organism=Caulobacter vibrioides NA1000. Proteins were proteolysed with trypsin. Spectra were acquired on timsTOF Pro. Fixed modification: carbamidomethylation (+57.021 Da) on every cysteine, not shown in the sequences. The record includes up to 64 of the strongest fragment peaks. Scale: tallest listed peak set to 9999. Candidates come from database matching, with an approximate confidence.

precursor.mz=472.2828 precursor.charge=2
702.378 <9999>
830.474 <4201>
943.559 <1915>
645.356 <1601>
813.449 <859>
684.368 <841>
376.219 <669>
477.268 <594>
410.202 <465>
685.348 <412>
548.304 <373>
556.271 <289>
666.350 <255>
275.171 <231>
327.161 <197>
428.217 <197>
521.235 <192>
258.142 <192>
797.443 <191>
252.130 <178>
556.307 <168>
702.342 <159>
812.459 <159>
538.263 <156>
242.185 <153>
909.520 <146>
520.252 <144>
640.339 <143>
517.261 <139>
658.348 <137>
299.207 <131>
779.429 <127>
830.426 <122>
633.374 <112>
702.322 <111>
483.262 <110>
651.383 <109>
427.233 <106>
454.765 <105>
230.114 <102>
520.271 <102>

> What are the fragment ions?
m/z 275.171: y2 +QK
m/z 376.219: y3 +T
m/z 477.268: y4 +T
m/z 548.304: y5 +A
m/z 645.356: y6 +P
m/z 702.378: y7 +G
m/z 830.474: y8 +K
m/z 242.185: b2 +IK
m/z 299.207: b3 +G
m/z 797.443: b8
m/z 258.142: y2-NH3
m/z 684.368: y7-H2O
m/z 685.348: y7-NH3
m/z 812.459: y8-H2O
m/z 813.449: y8-NH3
m/z 651.383: b7-H2O
m/z 943.559: p
m/z 230.114: int(TQ)

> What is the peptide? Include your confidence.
{"IKGPATTQK": "almost certain, 99%"}

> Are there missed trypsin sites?
The peptide has 1, after K2.

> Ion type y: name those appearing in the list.
y2, y3, y4, y5, y6, y7 and y8.